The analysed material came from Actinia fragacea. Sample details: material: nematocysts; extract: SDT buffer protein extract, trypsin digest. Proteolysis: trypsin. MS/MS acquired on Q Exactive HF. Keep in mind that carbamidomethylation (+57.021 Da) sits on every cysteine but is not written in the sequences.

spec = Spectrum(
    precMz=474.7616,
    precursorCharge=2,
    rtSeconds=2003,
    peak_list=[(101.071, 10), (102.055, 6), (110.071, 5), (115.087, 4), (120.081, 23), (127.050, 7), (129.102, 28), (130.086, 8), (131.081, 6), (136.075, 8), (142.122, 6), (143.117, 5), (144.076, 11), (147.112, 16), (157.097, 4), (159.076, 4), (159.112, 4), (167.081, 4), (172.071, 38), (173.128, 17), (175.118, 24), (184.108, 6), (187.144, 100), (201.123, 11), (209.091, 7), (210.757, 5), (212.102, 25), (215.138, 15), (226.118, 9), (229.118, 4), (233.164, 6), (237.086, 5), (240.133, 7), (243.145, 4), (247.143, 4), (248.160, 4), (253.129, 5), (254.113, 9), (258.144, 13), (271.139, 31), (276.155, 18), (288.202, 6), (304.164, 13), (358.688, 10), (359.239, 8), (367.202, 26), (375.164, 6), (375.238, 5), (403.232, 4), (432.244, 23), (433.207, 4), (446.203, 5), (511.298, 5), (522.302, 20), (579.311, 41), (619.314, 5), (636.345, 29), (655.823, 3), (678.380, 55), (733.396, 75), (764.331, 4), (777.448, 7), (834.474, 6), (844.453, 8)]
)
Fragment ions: y1 +K = 147.112, y2 +E = 276.155, y4 +GV = 432.244, y5 +F = 579.311, y6 +V = 678.380, y7 +V = 777.448, y8 +G = 834.474, b2 +NG = 172.071, b3 +V = 271.139, y1-H2O = 129.102, y1-NH3 = 130.086, y2-H2O = 258.144, b3-H2O = 253.129, b3-NH3 = 254.113, a2 = 144.076, a3 = 243.145, int VFG = 304.164, int GVVF = 403.232, int FGVE = 433.207, Imm-E = 102.055, Imm-F = 120.081
Putative IDs:
1) NGVVFGVEK (confident, 99%)
Modifications: none | Elemental formula: C43H69N11O13 | Calculated mass: 947.5076 Da | Precursor mass error: +1.1 ppm | Cleavages seen: 7 of 8 | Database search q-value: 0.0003 | Residues the ladder does not order: G6-V7
Another precursor seems to contribute: TIPNYAIR, 2+, precursor 474.27. Ions: y1 = 175.118, b2 = 215.138, y2 = 288.202, y3 = 359.239, y4 = 522.302, y5 = 636.345, y6 = 733.396